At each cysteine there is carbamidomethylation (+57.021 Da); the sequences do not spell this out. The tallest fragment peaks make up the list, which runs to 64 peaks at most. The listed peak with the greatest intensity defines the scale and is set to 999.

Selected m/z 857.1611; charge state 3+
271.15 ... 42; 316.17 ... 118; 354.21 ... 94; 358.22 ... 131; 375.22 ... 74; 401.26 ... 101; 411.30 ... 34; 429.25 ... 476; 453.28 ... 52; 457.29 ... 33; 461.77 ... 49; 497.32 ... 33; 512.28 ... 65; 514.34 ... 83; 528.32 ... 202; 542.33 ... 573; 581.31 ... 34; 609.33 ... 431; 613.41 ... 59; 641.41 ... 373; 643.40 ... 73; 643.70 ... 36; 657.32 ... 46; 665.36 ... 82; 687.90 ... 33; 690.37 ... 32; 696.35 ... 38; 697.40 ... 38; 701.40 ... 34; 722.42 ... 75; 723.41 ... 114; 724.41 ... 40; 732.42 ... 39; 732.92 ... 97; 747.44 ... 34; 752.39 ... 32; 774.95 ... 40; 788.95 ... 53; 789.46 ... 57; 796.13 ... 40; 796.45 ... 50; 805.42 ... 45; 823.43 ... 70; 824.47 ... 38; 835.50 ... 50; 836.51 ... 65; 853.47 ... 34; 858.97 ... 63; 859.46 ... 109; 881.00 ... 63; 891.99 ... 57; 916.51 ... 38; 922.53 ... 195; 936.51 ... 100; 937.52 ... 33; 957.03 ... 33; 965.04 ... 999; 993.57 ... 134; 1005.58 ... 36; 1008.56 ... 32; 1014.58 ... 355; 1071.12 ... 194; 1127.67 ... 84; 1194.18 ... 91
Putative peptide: AIMLLVPAGKPVDSAIASLLPHLDK
How sure: very strong
Molecular formula: C118H201N29O32S; Calculated monoisotopic mass: 2568.4713 Da; Mass error: -3.8 ppm; Intensity explained: 74%; Precursor neutral mass: 2568.461 Da; Residues whose order the peaks leave open: A1-M3, G9-V12, D13-A15, L23-K25
Fragment matches:
271.15 ... 42 (unknown); 316.17 ... 118 (b3+); 354.21 ... 94 (int(PAGK)); 358.22 ... 131 (int(IML)); 375.22 ... 74 (y3+); 401.26 ... 101 (a4+); 411.30 ... 34 (unknown); 429.25 ... 476 (b4+); 453.28 ... 52 (unknown); 457.29 ... 33 (int(MLLV)); 461.77 ... 49 (y8++); 497.32 ... 33 (unknown); 512.28 ... 65 (y4+); 514.34 ... 83 (a5+); 528.32 ... 202 (unknown); 542.33 ... 573 (b5+); 581.31 ... 34 (unknown); 609.33 ... 431 (y5+); 613.41 ... 59 (a6+); 641.41 ... 373 (b6+); 643.40 ... 73 (unknown); 643.70 ... 36 (unknown); 657.32 ... 46 (unknown); 665.36 ... 82 (unknown); 687.90 ... 33 (b14-H2O++); 690.37 ... 32 (y13++); 696.35 ... 38 (unknown); 697.40 ... 38 (unknown); 701.40 ... 34 (unknown); 722.42 ... 75 (y6+); 723.41 ... 114 (b15-H2O++); 724.41 ... 40 (unknown); 732.42 ... 39 (b15++); 732.92 ... 97 (unknown); 747.44 ... 34 (unknown); 752.39 ... 32 (unknown); 774.95 ... 40 (unknown); 788.95 ... 53 (b16++); 789.46 ... 57 (b16++ isotope); 796.13 ... 40 (unknown); 796.45 ... 50 (unknown); 805.42 ... 45 (unknown); 823.43 ... 70 (unknown); 824.47 ... 38 (b17++); 835.50 ... 50 (y7+); 836.51 ... 65 (unknown); 853.47 ... 34 (unknown); 858.97 ... 63 (unknown); 859.46 ... 109 (unknown); 881.00 ... 63 (y17++); 891.99 ... 57 (unknown); 916.51 ... 38 (y18++); 922.53 ... 195 (y8+); 936.51 ... 100 (unknown); 937.52 ... 33 (unknown); 957.03 ... 33 (unknown); 965.04 ... 999 (y19++); 993.57 ... 134 (y9+); 1005.58 ... 36 (y20-H2O++); 1008.56 ... 32 (unknown); 1014.58 ... 355 (y20++); 1071.12 ... 194 (y21++); 1127.67 ... 84 (y22++); 1194.18 ... 91 (unknown)

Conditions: Organism: Flavobacterium sp. F52. Whole-cell proteomics of Flavobacterium strains grown on xyloglucan versus glucose as sole carbon source to identify the machinery for xyloglucan utilisation. Triplicate cultures were compared by label-free quantification, revealing an induced polysaccharide utilisation locus (XyGUL). Digestion: trypsin. The measurements were made on Orbitrap Fusion.